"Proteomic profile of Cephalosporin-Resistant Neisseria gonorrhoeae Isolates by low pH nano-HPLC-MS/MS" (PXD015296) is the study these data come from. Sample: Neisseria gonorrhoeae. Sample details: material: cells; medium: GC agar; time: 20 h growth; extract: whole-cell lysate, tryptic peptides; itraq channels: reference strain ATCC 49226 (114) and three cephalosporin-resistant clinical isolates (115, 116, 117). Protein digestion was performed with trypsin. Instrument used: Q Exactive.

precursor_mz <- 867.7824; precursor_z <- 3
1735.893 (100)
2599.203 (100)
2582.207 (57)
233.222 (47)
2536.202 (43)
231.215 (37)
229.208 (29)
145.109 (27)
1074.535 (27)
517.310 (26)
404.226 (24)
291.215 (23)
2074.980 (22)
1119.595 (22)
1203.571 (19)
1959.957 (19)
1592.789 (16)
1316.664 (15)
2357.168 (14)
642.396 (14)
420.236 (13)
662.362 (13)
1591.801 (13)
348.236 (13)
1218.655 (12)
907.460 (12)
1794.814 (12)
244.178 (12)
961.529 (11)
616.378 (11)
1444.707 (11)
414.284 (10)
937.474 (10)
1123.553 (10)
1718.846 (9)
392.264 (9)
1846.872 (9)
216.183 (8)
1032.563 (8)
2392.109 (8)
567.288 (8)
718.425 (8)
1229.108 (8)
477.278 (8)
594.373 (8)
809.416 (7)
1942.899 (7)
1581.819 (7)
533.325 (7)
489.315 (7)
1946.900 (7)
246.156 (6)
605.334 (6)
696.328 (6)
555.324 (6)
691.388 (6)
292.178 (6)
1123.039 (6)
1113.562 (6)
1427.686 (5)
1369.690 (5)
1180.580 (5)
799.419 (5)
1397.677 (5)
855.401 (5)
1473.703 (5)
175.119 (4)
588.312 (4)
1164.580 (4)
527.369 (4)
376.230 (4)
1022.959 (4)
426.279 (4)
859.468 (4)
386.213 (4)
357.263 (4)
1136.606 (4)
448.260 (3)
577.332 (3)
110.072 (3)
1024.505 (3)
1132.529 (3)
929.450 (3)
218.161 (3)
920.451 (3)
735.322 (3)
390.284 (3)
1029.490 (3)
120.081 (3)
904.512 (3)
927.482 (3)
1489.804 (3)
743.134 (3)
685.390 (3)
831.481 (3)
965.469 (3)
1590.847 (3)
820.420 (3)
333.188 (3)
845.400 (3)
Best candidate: no peptide assigned
Measured neutral mass: 2600.325 Da